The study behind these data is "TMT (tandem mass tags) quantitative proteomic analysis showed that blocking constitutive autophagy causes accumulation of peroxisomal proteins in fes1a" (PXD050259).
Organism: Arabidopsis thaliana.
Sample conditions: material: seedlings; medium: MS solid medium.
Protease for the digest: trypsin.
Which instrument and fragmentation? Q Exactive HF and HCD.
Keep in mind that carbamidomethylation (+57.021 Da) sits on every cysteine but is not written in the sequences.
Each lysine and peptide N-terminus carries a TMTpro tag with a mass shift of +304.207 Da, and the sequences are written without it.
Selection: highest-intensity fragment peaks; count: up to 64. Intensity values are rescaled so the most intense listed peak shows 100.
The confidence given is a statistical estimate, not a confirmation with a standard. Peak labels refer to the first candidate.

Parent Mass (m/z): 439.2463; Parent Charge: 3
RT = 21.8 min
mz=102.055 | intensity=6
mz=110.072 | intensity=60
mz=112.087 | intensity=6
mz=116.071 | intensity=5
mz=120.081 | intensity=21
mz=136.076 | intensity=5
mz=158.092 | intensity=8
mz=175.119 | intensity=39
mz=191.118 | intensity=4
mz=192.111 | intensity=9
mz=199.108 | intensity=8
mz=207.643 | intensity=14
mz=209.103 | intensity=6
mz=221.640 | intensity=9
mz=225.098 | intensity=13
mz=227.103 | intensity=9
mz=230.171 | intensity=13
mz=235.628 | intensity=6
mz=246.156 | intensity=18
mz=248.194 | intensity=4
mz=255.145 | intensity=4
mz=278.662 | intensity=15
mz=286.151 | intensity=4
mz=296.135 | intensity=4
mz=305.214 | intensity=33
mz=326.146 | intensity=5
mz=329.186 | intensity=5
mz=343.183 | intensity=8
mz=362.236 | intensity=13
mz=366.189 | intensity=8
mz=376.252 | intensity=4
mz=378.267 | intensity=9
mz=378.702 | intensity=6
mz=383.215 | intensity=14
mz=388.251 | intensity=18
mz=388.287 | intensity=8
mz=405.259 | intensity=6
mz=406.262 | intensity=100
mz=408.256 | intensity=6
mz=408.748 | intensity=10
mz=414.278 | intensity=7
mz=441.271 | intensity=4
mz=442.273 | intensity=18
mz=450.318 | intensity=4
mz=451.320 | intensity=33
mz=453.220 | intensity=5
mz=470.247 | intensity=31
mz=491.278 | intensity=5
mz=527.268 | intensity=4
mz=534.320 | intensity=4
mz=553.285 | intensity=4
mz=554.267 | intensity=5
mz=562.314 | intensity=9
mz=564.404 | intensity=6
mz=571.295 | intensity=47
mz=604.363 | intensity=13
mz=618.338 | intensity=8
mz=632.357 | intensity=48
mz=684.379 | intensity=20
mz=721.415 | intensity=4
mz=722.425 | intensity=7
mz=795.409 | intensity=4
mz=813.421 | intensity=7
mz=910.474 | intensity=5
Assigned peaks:
102.055  Imm-E
110.072  Imm-H
112.087  Imm-R-NH3
158.092  y1-NH3+
175.119  y1+
192.111  y3++
199.108  internal-PE-CO
209.103  internal-HA
225.098  internal-SH
227.103  internal-PE
235.628  y4++
246.156  y2+
286.151  y5++
296.135  internal-SHA
305.214  tag ion
326.146  internal-TSH
366.189  y3-NH3+
378.267  a1+
383.215  y3+
406.262  b1+
453.220  y4-NH3+
470.247  y4+
553.285  y5-H2O+
554.267  y5-NH3+
571.295  y5+
604.363  a3+
632.357  b3+
684.379  y6+
795.409  y7-H2O+
813.421  y7+
910.474  y8+
Best match: TPELTSHAR [firm]
PTMs: only the fixed ones
Chemical formula: C50[13C]7H95N15[15N]2O18
Calculated monoisotopic mass: 1314.7217 Da
Matched intensity: 66%
Backbone bonds with an ion: 8 of 8
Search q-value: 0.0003
Stretches of unproven order: none